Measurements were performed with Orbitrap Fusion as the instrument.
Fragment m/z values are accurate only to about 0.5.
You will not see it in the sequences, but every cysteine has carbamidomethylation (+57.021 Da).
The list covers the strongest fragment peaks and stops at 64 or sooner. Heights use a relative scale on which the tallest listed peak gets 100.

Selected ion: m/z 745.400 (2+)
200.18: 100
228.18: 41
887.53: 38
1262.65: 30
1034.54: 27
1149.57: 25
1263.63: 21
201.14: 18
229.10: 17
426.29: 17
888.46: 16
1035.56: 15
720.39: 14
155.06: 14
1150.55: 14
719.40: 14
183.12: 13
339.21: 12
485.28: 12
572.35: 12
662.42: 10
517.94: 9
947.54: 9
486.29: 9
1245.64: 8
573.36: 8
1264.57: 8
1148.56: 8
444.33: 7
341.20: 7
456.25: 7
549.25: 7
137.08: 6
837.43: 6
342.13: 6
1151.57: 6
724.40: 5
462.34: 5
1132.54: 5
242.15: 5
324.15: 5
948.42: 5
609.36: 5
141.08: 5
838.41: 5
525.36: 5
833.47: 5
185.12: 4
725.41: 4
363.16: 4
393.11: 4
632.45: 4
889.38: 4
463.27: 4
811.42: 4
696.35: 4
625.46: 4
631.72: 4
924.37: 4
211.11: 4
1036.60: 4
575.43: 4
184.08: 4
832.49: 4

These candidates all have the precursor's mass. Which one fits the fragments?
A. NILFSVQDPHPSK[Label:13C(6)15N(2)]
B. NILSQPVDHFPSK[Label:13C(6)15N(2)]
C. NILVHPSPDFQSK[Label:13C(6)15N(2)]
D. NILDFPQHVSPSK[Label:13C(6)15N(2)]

D: NILDFPQHVSPSK[Label:13C(6)15N(2)]. A count of matched b and y ions gives 11 for A, 12 for B, 10 for C and 18 for D.

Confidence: confident, 99%
Labelled peaks:
y1-18	137.08
y1	155.06
a2	200.18
b2-17	211.11
b2	228.18
y2	242.15
b3-17	324.15
y3	339.21
b3	341.20
y4	426.29
y8(2+)	444.33
b4	456.25
y9(2+)	517.94
y5	525.36
y6	662.42
b7-17	811.42
y8	887.53
y8 13C	888.46
b8-18	947.54
y9	1034.54
y9 13C	1035.56
y10-17	1132.54
y10	1149.57
y10 13C	1150.55
y11-17	1245.64
y11	1262.65
y11 13C	1263.63